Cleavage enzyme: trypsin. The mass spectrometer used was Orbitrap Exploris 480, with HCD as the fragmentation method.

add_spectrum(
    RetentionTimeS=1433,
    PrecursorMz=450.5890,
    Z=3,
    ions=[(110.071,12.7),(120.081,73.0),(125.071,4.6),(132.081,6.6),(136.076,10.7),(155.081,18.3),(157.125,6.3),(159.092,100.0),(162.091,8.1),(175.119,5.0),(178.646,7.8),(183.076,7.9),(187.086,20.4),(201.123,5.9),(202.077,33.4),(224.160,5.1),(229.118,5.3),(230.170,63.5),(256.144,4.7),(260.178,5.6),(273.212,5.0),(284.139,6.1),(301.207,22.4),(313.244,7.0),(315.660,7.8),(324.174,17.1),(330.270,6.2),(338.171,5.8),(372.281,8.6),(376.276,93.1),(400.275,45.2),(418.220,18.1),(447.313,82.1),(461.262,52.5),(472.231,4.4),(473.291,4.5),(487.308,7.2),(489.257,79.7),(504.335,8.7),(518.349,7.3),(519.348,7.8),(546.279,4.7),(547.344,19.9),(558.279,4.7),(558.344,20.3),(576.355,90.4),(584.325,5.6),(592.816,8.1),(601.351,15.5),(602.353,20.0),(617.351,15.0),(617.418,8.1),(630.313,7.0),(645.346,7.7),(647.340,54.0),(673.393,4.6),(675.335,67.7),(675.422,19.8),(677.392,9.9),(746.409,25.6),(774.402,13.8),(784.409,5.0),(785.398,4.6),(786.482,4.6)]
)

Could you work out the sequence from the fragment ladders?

Given a precursor m/z of 450.5890 and a charge of 3+, the neutral mass equals 1348.745 Da.

y series, C-terminal residue first, counted from water plus a proton (19.018):
y1 376.276: +357.258 = K(+229.16)
y2 447.313: +71.037 = A
y3 576.355: +129.042 = E
y4 675.422: +99.067 = V
Difference between MH+ and the last y ion: 674.33 = an unassigned stretch

Take a proton (1.007) as the start and read the b series from the N-terminus:
b ion 418.220: +417.213 = an unassigned stretch
b ion 489.257: +71.037 = A
b ion 675.335: +186.078 = W
b ion 774.402: +99.067 = V
Remaining mass between the last b ion and MH+ - H2O: 557.34 = an unassigned stretch

What the steps support is <417.213>AWVEAK[+229.1629]; they leave the rest open.

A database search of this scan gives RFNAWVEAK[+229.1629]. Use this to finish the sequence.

417.213: RFN, 417.212 by calculation
Calculated mass 1348.745 Da; observed 1348.745 Da.

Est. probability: 99%
Fragment annotation: 120.08 is immonium F, 159.09 is immonium W, 201.12 is int. VE-CO, 224.16 is y2++, 229.12 is int. VE, 230.17 is cleaved tag, 338.17 is b5++, 376.28 is y1, 418.22 is b3, 447.31 is y2, 461.26 is a4, 472.23 is b4-NH3, 489.26 is b4, 558.34 is y3-H2O, 576.36 is y3, 647.34 is a5, 675.34 is b5, 675.42 is y4, 746.41 is a6, 774.40 is b6